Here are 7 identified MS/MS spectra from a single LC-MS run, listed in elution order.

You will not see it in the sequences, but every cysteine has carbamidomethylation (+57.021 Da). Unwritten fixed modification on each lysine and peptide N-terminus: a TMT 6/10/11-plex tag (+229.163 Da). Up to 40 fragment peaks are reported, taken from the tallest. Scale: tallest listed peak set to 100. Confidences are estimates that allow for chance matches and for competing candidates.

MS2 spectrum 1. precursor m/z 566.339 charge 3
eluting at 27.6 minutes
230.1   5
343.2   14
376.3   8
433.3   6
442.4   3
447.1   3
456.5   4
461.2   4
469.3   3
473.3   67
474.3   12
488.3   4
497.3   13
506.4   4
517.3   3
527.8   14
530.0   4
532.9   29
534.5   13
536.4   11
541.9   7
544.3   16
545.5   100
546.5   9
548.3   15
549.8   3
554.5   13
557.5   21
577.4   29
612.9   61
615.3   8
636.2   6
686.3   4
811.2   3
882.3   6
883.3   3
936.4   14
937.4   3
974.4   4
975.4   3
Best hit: IPGPSQTTAAAPK
Confidence in the match: 0.99
Peak labels: 473.3 (y2), 612.9 (b11^2+), 577.4 (b10^2+), 532.9 (b9-H2O^2+), 544.3 (y3), 343.2 (b1), 497.3 (b3), 474.3 (y2 isotope), 376.3 (y1), 615.3 (y4), 541.9 (b9^2+), 686.3 (y5), 506.4 (b8^2+), 469.3 (a3)

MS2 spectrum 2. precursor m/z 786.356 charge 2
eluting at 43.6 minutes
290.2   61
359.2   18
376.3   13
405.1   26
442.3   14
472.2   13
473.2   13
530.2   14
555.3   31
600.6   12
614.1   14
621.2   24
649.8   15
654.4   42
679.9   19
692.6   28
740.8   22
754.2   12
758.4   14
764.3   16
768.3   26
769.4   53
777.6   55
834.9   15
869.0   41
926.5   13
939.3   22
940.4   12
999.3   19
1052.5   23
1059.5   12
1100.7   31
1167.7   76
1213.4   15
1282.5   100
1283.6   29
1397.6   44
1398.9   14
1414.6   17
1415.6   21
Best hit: ELCCFLDDDR
Confidence in the match: 0.99
Peak labels: 1282.5 (b8), 1167.7 (b7), 290.2 (y2), 777.6 (prec-H2O^2+), 1397.6 (b9), 1100.7 (y8), 1283.6 (b8 isotope), 405.1 (y3), 1052.5 (b6), 939.3 (b5), 359.2 (b1), 764.3 (a4), 1213.4 (y9), 472.2 (b2)

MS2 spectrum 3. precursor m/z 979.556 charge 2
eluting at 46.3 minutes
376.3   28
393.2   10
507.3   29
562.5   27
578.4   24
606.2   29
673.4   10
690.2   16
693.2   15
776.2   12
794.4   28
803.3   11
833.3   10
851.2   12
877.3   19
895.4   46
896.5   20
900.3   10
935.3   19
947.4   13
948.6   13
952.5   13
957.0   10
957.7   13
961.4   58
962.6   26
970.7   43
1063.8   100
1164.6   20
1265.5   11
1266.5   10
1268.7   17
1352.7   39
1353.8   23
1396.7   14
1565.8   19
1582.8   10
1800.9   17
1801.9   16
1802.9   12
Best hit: YNVSTTPYLQSVK
Confidence in the match: 0.99
Peak labels: 1063.8 (y7), 895.4 (b6), 970.7 (prec-H2O^2+), 1352.7 (y10), 507.3 (b2), 606.2 (b3), 376.3 (y1), 794.4 (b5), 562.5 (y3), 578.4 (a3), 1353.8 (y10 isotope), 1164.6 (y8), 896.5 (b6 isotope), 1565.8 (y12), 1268.7 (b9), 693.2 (b4), 1396.7 (b10), 393.2 (b1), 1582.8 (b12), 673.4 (y4-NH3)

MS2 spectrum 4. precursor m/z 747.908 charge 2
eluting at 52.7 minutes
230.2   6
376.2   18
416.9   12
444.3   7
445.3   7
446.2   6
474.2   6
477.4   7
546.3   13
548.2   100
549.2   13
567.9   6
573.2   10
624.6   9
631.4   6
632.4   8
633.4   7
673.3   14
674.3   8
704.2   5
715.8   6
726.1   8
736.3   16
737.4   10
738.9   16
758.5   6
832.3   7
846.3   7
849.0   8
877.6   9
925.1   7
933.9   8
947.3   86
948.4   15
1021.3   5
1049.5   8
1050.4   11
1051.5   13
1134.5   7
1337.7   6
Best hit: MLVMQDPIYR
Confidence in the match: 0.95
Peak labels: 548.2 (y4), 947.3 (b6), 738.9 (prec-H2O^2+), 948.4 (b6 isotope), 549.2 (y4 isotope), 573.2 (b3), 1134.5 (y9), 832.3 (b5), 567.9 (y9^2+), 474.2 (b2), 1021.3 (y8), 704.2 (b4)

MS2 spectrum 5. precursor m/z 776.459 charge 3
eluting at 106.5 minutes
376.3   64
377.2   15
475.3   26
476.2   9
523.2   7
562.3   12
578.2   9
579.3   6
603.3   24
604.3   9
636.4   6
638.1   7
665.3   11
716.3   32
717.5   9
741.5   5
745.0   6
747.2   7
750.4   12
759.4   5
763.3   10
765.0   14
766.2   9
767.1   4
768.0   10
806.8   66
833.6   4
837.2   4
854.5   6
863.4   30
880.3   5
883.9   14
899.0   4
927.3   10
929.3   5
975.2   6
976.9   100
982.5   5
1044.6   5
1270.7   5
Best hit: EISGEAIDLINNLLQVK
Confidence in the match: 0.99
Peak labels: 976.9 (b16^2+), 806.8 (b13^2+), 376.3 (y1), 716.3 (y4), 863.4 (b14^2+), 475.3 (y2), 603.3 (y3), 377.2 (y1 isotope), 750.4 (b12^2+), 927.3 (b15^2+), 604.3 (y3 isotope), 476.2 (y2 isotope), 929.3 (b7), 1270.7 (b10), 1044.6 (b8)

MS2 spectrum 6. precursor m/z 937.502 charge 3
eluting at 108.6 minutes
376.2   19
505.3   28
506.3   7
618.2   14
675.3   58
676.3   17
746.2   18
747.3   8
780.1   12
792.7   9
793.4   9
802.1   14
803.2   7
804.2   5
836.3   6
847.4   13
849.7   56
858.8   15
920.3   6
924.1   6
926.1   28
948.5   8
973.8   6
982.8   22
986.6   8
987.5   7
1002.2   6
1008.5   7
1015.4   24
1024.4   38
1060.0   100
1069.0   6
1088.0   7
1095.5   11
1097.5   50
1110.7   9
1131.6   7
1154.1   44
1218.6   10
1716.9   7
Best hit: VYFFTQEELDTLFTTAGLEK
Confidence in the match: 0.90
Peak labels: 1060.0 (b16-H2O^2+ or b16-NH3^2+), 675.3 (y4), 849.7 (b12-H2O^2+), 1097.5 (b17^2+), 1024.4 (b15-H2O^2+), 505.3 (y2), 1015.4 (b6), 982.8 (b14^2+), 376.2 (y1), 746.2 (y5), 676.3 (y4 isotope), 858.8 (b12^2+), 802.1 (b11^2+), 618.2 (y3), 847.4 (y6), 1095.5 (y8), 792.7 (b11-H2O^2+), 948.5 (y7), 747.3 (y5 isotope), 506.3 (y2 isotope), 1088.0 (b17-H2O^2+), 1069.0 (b16^2+)

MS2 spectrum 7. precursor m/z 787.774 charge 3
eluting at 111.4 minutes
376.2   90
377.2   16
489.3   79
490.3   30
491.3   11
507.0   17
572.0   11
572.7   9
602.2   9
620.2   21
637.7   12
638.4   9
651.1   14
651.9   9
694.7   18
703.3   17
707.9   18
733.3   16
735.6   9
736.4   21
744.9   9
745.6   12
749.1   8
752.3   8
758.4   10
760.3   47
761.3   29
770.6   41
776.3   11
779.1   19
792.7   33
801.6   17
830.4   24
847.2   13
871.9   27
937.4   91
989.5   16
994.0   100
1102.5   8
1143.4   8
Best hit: GDLSPAELMMLTIGDVIK
Confidence in the match: 0.90
Peak labels: 994.0 (b17^2+), 937.4 (b16^2+), 376.2 (y1), 489.3 (y2), 760.3 (y5), 490.3 (y2 isotope), 761.3 (y5 isotope), 830.4 (b14^2+), 703.3 (y4), 801.6 (b13^2+), 377.2 (y1 isotope), 637.7 (b10^2+), 744.9 (b12^2+), 602.2 (b4), 752.3 (b6-H2O), 1143.4 (b9)

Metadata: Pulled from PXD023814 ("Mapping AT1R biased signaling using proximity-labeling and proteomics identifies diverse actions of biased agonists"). The sample analysed here came from Homo sapiens. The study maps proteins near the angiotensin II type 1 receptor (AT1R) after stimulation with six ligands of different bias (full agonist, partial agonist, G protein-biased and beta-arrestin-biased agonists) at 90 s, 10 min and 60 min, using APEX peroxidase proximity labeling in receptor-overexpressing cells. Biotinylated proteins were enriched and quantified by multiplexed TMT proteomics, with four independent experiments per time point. The protease here was trypsin. The technique used to fragment the peptides was CID. Fragment m/z values are accurate only to about 0.5.